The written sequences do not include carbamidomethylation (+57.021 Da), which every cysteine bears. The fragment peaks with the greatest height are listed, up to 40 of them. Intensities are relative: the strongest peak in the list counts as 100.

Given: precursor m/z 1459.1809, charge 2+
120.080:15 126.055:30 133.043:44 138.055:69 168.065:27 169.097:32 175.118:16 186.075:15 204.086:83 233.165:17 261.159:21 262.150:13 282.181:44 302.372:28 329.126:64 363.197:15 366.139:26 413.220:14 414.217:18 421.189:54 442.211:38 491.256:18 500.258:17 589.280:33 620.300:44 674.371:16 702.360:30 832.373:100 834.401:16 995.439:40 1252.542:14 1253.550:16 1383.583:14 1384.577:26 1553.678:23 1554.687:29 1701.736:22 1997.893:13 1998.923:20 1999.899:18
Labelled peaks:
120.080	immonium F
133.043	immonium C(cam)
169.097	internal-PA
175.118	y1
233.165	a2
261.159	b2
262.150	y2
282.181	internal-PAI
329.126	internal-CPA
363.197	y3
413.220	internal-PAIM
421.189	b3
442.211	internal-LCPA
491.256	y4
500.258	internal-PAIMS
589.280	b5
620.300	y5
674.371	a6
702.360	b6
832.373	y7
995.439	y8
1252.542	y10
1253.550	y10 13C
1383.583	y11
1553.678	y13
1554.687	y13 13C
Likeliest peptide: FLCPAIMSPSLFGLMQEYPDEQTSR [0.99]
Formula: C129H197N31O40S3 | Theoretical neutral mass: 2916.3496 Da | Cleavages seen: 14 of 24 | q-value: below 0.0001 | Precursor neutral mass: 2916.347 Da | Order taken from the database: F1-L2, P4-A5, M7-F12, G13-L14, Q16-E17, P19-D20

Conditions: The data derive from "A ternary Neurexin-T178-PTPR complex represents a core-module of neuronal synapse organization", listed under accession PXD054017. Species in the dataset: Mus musculus and Rattus norvegicus. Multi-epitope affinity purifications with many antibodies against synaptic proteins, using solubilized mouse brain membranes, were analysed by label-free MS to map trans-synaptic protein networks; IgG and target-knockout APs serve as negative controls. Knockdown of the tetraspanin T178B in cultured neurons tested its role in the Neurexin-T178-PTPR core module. Recorded for this sample: material: brain membrane fraction; treatment: none (input membranes); method: Q Exactive HF-X, HCD top25. The proteins had been digested by trypsin. The fragments were produced by HCD.